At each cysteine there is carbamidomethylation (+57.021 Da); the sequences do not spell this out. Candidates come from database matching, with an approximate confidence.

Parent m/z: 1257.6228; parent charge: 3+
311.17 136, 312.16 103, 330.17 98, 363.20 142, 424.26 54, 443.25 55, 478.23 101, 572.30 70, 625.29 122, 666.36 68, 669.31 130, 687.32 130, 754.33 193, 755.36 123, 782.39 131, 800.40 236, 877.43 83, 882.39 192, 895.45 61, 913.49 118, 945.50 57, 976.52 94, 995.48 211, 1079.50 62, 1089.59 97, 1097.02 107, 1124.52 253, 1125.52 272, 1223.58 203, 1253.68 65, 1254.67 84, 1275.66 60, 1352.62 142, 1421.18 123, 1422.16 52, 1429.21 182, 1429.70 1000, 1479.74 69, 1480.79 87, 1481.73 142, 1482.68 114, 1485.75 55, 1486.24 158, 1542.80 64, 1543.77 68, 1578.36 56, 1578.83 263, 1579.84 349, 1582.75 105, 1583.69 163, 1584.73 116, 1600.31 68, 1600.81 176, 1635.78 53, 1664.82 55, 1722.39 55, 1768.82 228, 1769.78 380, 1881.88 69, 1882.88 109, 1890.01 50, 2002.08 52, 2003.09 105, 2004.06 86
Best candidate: LSELEDLLPSRPEVPN(deam)VIGETEEVELQEFDSTR, 0.60 or anything else, 0.40
Observed mass: 3769.847 Da
Interpreted peaks:
y25²⁺: 1429.70
b14 13C: 1579.84
y9 13C: 1125.52
b14: 1578.83
y9: 1124.52
b7: 800.40
y15: 1768.82
y8: 995.48
y10: 1223.58
y6: 754.33
y7: 882.39
y28²⁺ 13C: 1600.81
y26²⁺: 1486.24
y11: 1352.62
y3: 363.20
b7-H2O: 782.39
b6-H2O: 669.31
b6: 687.32
y25-NH3²⁺: 1421.18
y5: 625.29
b8: 913.49
y16 13C: 1882.88
y19²⁺: 1097.02
y13: 1582.75
b18: 2003.09
b3-H2O: 312.16
y4: 478.23
b3: 330.17
b5: 572.30
y16: 1881.88
int PSRPEV: 666.36
y28²⁺: 1600.31
b11: 1253.68
y27²⁺: 1542.80
b17²⁺: 945.50
y29²⁺: 1664.82
b4: 443.25
b17: 1890.01

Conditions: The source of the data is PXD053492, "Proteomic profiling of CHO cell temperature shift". Organism: Cricetulus griseus. Sample conditions: strain: CHO-K1 (monoclonal antibody producing); material: cells; medium: SFM-II; treatment: 37 °C (no shift). Proteolysis was carried out with trypsin. Acquired on Orbitrap Eclipse with HCD.